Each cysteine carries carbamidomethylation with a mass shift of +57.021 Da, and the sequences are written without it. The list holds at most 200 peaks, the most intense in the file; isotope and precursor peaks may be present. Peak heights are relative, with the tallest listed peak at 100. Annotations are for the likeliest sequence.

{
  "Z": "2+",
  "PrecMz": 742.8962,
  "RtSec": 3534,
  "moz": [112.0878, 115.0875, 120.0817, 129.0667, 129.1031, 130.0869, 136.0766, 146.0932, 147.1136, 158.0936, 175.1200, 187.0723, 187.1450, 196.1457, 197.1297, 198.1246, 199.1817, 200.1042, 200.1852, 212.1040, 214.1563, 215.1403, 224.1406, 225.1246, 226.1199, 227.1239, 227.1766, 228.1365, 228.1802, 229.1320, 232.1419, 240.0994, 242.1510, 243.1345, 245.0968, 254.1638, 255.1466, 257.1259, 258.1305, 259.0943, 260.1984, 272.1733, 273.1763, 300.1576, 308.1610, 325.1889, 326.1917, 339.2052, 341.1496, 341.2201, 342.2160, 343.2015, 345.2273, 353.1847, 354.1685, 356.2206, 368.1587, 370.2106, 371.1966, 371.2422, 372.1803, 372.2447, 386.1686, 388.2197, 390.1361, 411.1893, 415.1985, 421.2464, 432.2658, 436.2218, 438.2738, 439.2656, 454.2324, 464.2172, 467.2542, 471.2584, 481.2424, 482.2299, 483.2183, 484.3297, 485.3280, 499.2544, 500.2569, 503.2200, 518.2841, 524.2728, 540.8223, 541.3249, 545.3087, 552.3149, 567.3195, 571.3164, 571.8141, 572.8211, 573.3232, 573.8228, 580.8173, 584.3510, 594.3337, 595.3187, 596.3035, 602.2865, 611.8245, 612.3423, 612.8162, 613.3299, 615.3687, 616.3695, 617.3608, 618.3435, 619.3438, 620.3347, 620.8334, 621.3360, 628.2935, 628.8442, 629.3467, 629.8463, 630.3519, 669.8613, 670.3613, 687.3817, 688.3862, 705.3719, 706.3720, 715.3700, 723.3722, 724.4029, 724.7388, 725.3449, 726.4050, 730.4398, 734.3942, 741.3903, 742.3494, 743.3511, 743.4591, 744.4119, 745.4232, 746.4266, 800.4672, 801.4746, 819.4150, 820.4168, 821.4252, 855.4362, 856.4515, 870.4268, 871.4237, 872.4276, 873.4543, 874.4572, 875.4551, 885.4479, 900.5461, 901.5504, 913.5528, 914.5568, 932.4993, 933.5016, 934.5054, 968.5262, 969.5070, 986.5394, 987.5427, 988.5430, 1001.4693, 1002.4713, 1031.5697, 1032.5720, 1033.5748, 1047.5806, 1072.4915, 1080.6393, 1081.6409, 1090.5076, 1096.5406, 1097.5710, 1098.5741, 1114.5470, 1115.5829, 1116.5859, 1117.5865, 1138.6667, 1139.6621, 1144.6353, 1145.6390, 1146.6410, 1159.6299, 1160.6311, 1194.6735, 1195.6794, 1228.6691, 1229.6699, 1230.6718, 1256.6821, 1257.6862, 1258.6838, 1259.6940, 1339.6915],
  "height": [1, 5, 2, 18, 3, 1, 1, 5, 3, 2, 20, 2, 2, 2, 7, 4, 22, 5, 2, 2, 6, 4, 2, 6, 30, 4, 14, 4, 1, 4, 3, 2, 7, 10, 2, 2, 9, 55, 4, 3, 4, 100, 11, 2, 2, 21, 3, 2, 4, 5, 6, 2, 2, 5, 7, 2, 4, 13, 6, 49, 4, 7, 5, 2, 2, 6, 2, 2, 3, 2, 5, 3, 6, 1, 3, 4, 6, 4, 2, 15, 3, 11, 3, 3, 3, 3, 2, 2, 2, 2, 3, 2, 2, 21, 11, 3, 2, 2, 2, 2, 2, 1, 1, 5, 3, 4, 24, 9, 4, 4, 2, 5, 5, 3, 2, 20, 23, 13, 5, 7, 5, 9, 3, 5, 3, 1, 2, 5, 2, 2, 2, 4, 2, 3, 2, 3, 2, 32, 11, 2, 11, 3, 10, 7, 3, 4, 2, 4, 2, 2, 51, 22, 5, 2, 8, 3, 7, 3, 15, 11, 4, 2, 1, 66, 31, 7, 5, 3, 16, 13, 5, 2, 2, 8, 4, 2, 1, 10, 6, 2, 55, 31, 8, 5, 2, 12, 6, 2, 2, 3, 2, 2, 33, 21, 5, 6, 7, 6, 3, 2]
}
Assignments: 175.1200: y1 +R, 272.1733: y2 +P, 371.2422: y3 +V, 484.3297: y4 +L, 615.3687: y5 +M, 873.4543: y7 +EE, 986.5394: y8 +L, 1115.5829: y9 +E, 1228.6691: y10 +L, 129.0667: b2 +GA, 257.1259: b3 +Q, 370.2106: b4 +L, 499.2544: b5 +E, 612.3423: b6 +L, 870.4268: b8 +EE, 1001.4693: b9 +M, 1114.5470: b10 +L, 158.0936: y1-NH3, 254.1638: y2-H2O, 255.1466: y2-NH3, 726.4050: y6-H2O, 855.4362: y7-H2O, 968.5262: y8-H2O, 969.5070: y8-NH3, 1097.5710: y9-H2O, 1339.6915: y11-NH3, 669.8613: y11-H2O++, 240.0994: b3-NH3, 353.1847: b4-NH3, 481.2424: b5-H2O, 482.2299: b5-NH3, 594.3337: b6-H2O, 723.3722: b7-H2O, 1096.5406: b10-H2O, 229.1320: a3, 342.2160: a4, 471.2584: a5, 197.1297: internal VP, 200.1042: internal AQ, 214.1563: internal QL-CO, 215.1403: internal LE-CO, 225.1246: internal LE-H2O, 242.1510: internal QL, 243.1345: internal LE, 259.0943: internal EE, 354.1685: internal ELE-H2O, 356.2206: internal LEL, 371.1966: internal QLE, 372.1803: internal ELE, 390.1361: internal EEM, 503.2200: internal LEEM, 112.0878: Imm-R-NH3, 258.1305: b3 isotope, 273.1763: y2 isotope, 372.2447: y3 isotope, 500.2569: b5 isotope, 616.3695: y5 isotope, 670.3613: y11-H2O++ isotope, 871.4237: b8 isotope, 872.4276: b8 2nd isotope, 874.4572: y7 isotope, 875.4551: y7 2nd isotope, 987.5427: y8 isotope, 988.5430: y8 2nd isotope, 1002.4713: b9 isotope, 1098.5741: y9-H2O isotope, 1116.5859: y9 isotope, 1117.5865: y9 2nd isotope, 1229.6699: y10 isotope, 1230.6718: y10 2nd isotope
Leading candidate: GAQLELEEMLVPR (99%)
Modified residues: none
Calculated mass: 1483.7705 Da
Mass error: +5.0 ppm
Cleavages seen: 10 of 12
Source protein: Small ribosomal subunit protein mS38 (AURKAIP1, Q9NWT8)
Protein positions: 55-67
Taxon: Homo sapiens
Residues whose order the peaks leave open: G1-A2

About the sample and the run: This sample is of Homo sapiens origin. Proteins were subjected to digestion with trypsin. Spectra were acquired by HCD fragmentation.